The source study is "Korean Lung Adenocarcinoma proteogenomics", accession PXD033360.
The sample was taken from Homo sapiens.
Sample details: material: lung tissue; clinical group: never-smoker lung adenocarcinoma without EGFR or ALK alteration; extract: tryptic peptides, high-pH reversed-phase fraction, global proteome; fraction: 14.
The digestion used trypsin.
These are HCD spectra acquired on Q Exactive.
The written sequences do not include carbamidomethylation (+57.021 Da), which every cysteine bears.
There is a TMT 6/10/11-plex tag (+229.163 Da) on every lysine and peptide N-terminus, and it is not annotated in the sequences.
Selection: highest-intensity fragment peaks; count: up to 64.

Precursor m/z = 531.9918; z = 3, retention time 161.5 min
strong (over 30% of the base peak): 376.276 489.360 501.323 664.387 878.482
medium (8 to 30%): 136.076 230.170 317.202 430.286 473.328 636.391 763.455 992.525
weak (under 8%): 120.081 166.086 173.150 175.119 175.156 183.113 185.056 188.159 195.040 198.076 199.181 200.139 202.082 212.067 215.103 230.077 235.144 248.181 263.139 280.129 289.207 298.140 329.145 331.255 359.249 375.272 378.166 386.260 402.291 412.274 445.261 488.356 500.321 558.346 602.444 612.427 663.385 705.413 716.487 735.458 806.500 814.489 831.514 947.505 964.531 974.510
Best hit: SLAYVDNILK (secure)
Modified residues: only the fixed ones | Elemental formula: C68[13C]8H126N14[15N]2O20 | Monoisotopic mass: 1592.9543 Da | Error: -0.5 ppm | Share of listed intensity explained: 91% | Bonds covered: 9 of 9 | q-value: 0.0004 | Source protein: Serine/threonine-protein kinase N2 (PKN2, Q16513) | Location: 78-87 | Precursor neutral mass: 1592.954 Da
Explained peaks: 136.076 immonium Y | 202.082 DN-CO internal | 215.103 VD internal | 230.077 DN internal | 230.170 intact tag | 235.144 YV-CO internal | 263.139 YV internal | 289.207 a1+ | 317.202 b1+ | 329.145 VDN internal | 359.249 y1-NH3+ | 376.276 y1+ | 378.166 YVD internal | 402.291 a2+ | 412.274 b2-H2O+ | 430.286 b2+ | 473.328 a3+ | 489.360 y2+ | 501.323 b3+ | 602.444 y3+ | 636.391 a4+ | 664.387 b4+ | 716.487 y4+ | 735.458 a5+ | 763.455 b5+ | 814.489 y5-NH3+ | 831.514 y5+ | 878.482 b6+ | 964.531 a7+ | 974.510 b7-H2O+ | 992.525 b7+